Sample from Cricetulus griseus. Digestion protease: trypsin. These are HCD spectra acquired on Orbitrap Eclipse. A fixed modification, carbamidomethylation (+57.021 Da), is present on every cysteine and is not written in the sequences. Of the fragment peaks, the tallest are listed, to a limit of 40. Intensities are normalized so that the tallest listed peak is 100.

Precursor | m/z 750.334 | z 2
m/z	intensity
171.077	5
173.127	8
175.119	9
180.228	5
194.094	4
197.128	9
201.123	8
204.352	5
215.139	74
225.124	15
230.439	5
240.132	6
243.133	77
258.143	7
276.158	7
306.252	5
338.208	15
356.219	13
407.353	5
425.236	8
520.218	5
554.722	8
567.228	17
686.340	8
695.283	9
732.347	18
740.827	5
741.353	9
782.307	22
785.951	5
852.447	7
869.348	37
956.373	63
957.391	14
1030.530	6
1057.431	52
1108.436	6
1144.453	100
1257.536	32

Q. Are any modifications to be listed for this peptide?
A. No, none to report.

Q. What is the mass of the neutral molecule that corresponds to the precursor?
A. The neutral mass is 1498.653 Da, from (m/z − 1.00728) × 2.

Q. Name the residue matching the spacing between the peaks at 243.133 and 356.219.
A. A residue mass of 113.084, that of leucine or isoleucine (L/I), matches the observed gap of 113.086.

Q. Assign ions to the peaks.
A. LS-CO internal at 173.127, LS internal at 201.123, a2+ at 215.139, b2-H2O+ at 225.124, b2+ at 243.133, y2-H2O+ at 258.143, y2+ at 276.158, b3-H2O+ at 338.208, b3+ at 356.219, b4-H2O+ at 425.236, y9-H2O++ at 520.218, y4+ at 567.228, y5+ at 695.283, y6+ at 782.307, y7+ at 869.348, y8+ at 956.373, y9+ at 1057.431, y10+ at 1144.453, y11+ at 1257.536

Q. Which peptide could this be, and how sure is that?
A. ELLSTSSSQCMEK
Confidence in the match: firm, 99%